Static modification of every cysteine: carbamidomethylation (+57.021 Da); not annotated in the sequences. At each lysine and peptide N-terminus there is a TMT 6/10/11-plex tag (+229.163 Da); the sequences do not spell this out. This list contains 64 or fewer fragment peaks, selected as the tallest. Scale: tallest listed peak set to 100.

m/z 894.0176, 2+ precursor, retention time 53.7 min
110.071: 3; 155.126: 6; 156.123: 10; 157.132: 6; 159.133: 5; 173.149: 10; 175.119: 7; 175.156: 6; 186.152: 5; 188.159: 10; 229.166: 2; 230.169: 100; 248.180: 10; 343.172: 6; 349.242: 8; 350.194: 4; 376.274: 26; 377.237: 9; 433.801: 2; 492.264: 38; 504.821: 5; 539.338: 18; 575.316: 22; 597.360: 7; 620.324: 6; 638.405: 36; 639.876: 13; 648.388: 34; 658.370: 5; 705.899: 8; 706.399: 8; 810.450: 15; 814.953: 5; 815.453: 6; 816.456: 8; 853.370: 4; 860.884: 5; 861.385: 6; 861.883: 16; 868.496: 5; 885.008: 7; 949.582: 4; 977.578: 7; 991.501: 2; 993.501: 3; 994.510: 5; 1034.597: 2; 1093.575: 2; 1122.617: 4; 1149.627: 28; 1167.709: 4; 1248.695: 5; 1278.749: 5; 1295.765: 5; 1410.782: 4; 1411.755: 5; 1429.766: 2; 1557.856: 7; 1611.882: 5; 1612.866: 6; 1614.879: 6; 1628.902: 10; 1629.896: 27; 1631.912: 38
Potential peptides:
1. FDQKGDVYK | 99%
Modified residues: only the fixed ones
Chemical formula: C74[13C]12H134N15[15N]3O22
Theoretical neutral mass: 1786.0234 Da
Backbone bonds with an ion: 8 of 8
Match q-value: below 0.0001
From protein: Lipoamide acyltransferase component of branched-chain alpha-keto acid dehydrogenase complex, mitochondrial (Dbt, P53395)
Measured neutral mass: 1786.021 Da
Order not shown by the fragments: none
Peak identities: tag ion 230.169, a1 349.242, y1 376.274, b1 377.237, b2 492.264, y2 539.338, b6(2+) 575.316, b3 620.324, y3 638.405, y7-17(2+) 639.876, y7(2+) 648.388, int. DQKG 658.370, y8(2+) 705.899, y8(2+) M+1 706.399, y5 810.450, prec-18(2+) 885.008, a4 949.582, b4 977.578, b5 1034.597, b6 1149.627, y6 1167.709, b7 1248.695, y7-17 1278.749, y7 1295.765, y8 1410.782, b8 1411.755

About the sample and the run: The sample was obtained from Mus musculus. Experimental condition: material: CD4+ T cell blasts; extract: streptavidin affinity purification; mixed: p110δ-AviTag vs control pull-down, unstimulated vs TCR-stimulated. Digestion was done with trypsin. Mass spectrometer Q Exactive Plus, fragmentation HCD.